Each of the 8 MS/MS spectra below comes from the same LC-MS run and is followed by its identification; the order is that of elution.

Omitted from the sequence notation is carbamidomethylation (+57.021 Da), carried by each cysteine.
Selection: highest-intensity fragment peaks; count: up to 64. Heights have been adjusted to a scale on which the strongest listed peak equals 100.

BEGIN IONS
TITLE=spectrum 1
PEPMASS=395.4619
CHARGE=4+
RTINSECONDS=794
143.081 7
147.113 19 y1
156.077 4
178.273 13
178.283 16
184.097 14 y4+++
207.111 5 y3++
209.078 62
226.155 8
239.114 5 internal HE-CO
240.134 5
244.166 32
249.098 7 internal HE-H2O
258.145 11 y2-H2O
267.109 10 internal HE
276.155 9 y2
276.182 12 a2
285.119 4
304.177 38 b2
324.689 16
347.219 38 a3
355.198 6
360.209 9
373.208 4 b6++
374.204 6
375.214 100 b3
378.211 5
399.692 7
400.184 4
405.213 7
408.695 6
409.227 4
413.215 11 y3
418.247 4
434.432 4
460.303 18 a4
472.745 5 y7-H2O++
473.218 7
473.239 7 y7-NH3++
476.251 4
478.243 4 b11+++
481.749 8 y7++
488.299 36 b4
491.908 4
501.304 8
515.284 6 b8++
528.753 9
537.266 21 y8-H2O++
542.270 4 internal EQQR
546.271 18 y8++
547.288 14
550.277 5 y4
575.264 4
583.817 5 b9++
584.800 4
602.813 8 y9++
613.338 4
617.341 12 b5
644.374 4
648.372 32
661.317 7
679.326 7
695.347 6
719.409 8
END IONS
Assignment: RFALEQQRHHEK
How sure: 0.99
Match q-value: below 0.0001
Organism: Homo sapiens
Order not fixed by the main ion series: R1-F2, Q7-R8
Another precursor seems to contribute: AAFKEPK, 2+, precursor 395.73. Ions: b2 143.081, y2 244.166, b4 418.247, y4 501.304, b5 547.288, y5 648.372, y6 719.409

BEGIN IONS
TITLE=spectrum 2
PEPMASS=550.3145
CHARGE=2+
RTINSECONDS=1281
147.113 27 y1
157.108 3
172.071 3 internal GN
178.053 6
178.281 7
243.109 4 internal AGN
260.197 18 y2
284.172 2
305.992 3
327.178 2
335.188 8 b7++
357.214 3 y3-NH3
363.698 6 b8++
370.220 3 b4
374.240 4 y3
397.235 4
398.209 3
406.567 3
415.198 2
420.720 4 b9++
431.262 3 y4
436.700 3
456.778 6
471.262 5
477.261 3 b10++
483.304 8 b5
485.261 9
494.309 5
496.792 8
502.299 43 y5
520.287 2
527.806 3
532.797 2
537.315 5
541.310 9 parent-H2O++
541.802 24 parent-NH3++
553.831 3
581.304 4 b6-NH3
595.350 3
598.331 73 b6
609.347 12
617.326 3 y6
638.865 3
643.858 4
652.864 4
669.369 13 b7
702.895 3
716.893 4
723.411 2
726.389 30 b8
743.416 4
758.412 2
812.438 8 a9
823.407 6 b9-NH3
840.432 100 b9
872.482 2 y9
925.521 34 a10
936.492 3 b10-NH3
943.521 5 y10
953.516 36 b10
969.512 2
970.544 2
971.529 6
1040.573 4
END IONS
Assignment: RAAALDAGNIK
How sure: 0.99
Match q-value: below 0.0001
Order not fixed by the main ion series: none

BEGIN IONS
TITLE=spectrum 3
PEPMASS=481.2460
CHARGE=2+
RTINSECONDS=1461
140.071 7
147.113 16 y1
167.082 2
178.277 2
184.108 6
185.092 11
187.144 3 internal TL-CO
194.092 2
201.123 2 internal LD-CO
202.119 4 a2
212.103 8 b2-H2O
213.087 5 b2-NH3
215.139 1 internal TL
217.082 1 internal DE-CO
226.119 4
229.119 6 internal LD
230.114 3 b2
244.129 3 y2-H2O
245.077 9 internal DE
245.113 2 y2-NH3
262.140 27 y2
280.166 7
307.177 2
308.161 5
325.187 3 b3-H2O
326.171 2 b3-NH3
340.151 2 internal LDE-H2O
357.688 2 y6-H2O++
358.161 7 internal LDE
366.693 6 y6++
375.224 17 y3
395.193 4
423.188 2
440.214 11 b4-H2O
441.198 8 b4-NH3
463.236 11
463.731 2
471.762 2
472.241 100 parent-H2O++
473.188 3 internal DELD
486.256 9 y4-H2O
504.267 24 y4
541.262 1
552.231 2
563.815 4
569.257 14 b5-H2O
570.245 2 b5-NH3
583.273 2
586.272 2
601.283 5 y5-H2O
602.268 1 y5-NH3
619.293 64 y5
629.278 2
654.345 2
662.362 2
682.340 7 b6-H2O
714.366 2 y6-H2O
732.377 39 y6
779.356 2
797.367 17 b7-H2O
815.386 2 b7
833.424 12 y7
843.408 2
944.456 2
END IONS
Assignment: QTLDELDK
How sure: 0.99
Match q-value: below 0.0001
Organism: Homo sapiens
Order not fixed by the main ion series: none

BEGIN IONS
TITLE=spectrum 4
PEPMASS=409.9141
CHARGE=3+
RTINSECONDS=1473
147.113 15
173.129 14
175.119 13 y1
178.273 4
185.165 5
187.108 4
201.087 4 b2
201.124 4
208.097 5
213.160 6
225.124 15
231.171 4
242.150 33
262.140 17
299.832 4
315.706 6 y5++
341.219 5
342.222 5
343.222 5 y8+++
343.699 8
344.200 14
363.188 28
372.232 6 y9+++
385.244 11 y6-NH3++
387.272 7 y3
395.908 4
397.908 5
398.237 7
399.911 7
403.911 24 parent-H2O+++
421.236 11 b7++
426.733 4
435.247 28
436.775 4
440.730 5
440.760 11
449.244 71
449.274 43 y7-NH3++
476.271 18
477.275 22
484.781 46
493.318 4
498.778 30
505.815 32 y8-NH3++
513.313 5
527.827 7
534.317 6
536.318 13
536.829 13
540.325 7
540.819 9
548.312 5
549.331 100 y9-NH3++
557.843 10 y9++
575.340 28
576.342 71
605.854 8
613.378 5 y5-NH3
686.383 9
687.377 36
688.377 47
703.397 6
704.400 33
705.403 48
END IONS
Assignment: (ac)-ASLQRSRVLR
How sure: 0.98
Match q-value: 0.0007
Organism: Homo sapiens
Order not fixed by the main ion series: L3-R5, S6-R7, V8-L9

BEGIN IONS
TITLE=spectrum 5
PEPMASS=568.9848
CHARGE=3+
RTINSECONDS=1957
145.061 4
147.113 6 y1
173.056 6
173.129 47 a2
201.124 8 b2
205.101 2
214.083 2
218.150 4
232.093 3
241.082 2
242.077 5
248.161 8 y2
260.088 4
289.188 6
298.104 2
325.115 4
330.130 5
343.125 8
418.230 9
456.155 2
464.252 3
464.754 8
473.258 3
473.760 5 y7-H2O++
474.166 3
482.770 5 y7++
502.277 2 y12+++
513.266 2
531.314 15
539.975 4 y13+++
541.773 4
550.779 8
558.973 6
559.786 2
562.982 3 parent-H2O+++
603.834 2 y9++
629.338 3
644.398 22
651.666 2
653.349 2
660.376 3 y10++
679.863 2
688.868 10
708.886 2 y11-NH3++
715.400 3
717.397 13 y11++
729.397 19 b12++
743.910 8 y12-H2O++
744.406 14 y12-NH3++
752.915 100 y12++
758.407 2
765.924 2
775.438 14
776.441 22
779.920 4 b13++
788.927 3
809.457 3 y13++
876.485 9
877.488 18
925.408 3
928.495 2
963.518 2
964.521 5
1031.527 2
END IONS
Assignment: SIANLIERRQFETK
How sure: 0.99
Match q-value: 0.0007
Order not fixed by the main ion series: I6-E7, R8-E12
Another precursor seems to contribute: DGSTMLIEAAK, 2+, precursor 568.29. Ions: b2 173.056, y2 218.150, b3 260.088, y3 289.188, y4 418.230, y5 531.314, y6 644.398, y7 775.438, y8 876.485, y9 963.518

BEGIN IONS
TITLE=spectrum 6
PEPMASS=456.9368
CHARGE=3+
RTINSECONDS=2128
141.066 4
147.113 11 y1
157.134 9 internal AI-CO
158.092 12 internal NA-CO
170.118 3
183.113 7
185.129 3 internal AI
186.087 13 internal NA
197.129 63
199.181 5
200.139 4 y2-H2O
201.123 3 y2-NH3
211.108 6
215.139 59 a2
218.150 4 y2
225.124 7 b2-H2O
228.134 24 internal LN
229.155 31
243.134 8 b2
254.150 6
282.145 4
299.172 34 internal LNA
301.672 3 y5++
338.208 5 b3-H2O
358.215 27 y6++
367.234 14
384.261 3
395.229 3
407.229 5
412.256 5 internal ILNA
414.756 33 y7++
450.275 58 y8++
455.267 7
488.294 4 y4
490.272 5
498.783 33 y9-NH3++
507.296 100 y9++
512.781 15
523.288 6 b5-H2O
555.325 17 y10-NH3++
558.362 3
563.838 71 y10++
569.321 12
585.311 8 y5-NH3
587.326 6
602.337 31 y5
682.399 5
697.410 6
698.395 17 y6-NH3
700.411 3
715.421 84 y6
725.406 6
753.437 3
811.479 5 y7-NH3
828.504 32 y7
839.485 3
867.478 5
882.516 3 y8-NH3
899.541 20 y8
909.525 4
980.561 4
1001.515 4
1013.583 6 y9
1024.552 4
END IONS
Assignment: EILNAILNRNAK
How sure: 0.99
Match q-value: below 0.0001
Organism: Homo sapiens
Order not fixed by the main ion series: E1-I2, R9-N10

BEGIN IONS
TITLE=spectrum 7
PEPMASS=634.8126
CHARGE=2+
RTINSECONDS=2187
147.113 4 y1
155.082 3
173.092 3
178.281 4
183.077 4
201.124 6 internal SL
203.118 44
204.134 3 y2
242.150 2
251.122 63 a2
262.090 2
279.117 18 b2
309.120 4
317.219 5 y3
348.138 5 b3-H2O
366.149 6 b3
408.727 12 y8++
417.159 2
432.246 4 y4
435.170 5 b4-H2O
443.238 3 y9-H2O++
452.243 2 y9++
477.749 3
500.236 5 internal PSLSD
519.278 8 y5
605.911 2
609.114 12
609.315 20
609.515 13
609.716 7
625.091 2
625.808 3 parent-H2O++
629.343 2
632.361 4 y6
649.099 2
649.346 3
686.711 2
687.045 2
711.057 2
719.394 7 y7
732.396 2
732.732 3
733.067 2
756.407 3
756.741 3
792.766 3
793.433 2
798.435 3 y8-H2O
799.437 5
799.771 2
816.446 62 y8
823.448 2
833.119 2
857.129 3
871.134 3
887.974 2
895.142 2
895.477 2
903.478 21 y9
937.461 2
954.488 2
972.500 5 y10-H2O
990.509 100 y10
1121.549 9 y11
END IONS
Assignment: FMSSPSLSDLGK
How sure: 0.99
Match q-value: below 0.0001
Order not fixed by the main ion series: none

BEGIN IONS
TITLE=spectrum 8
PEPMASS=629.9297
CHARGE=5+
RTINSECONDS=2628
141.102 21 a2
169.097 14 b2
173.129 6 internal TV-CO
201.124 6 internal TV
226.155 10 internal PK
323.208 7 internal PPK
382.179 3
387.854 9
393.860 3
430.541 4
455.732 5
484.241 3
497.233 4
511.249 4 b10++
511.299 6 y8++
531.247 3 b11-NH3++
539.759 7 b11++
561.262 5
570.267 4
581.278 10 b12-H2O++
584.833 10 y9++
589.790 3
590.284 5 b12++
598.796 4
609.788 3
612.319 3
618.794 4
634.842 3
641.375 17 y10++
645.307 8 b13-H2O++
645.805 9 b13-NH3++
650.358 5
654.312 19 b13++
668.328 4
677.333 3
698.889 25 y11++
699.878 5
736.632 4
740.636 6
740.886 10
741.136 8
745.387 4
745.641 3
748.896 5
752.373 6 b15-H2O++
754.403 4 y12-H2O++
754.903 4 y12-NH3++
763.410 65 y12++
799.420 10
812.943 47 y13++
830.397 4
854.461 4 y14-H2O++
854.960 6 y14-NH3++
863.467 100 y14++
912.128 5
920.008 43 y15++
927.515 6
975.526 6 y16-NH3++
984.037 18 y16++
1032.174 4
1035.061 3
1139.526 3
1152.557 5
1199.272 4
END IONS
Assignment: APPKPCAGNQGTQITVEDLFYNIATRRK
How sure: 0.90
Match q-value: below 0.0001
Organism: Homo sapiens
Order not fixed by the main ion series: A1-P2, P3-Q10, Y21-K28

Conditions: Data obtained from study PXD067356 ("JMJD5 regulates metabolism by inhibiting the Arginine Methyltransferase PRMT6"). Species listed for the study: Homo sapiens and Mus musculus. Protease for the digest: trypsin. These are HCD spectra acquired on Orbitrap Fusion Lumos.